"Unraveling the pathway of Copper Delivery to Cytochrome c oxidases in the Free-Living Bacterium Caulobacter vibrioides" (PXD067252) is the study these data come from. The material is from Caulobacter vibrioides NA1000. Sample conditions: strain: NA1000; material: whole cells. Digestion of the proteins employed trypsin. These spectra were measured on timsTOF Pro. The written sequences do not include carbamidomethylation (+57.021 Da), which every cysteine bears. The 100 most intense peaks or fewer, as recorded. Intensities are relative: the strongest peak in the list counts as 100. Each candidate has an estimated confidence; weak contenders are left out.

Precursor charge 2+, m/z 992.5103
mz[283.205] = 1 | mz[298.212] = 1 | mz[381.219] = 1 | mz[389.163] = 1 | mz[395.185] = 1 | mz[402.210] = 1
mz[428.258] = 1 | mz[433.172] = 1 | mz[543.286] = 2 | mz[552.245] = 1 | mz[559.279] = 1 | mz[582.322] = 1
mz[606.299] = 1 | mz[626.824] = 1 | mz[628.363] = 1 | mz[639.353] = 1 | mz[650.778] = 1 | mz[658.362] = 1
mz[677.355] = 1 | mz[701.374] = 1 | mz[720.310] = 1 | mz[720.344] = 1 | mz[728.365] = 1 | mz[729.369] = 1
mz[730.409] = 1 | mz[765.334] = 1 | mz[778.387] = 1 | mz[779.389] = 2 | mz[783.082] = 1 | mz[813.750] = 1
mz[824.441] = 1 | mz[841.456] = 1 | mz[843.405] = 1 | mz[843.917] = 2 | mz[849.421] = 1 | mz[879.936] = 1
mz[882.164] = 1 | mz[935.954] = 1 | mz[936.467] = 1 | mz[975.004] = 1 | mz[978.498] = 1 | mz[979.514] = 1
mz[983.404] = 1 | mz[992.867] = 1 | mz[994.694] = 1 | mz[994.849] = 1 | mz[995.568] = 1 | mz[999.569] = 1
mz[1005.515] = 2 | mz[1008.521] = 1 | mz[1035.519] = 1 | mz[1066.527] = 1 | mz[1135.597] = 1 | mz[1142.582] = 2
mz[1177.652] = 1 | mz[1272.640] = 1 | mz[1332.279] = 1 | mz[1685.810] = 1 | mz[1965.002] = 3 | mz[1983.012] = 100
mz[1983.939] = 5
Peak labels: 1135.60 [y10]; 849.42 [b8]; 936.47 [b9 +S]; 1035.52 [b10 +V]
ID: ANEGHVQISVDKVTTETR
Probability: 0.45
Alternative assignments: IIAETGAGQHGVATATVCAR at M+1 (confidence 0.20)
Neutral mass: 1983.006 Da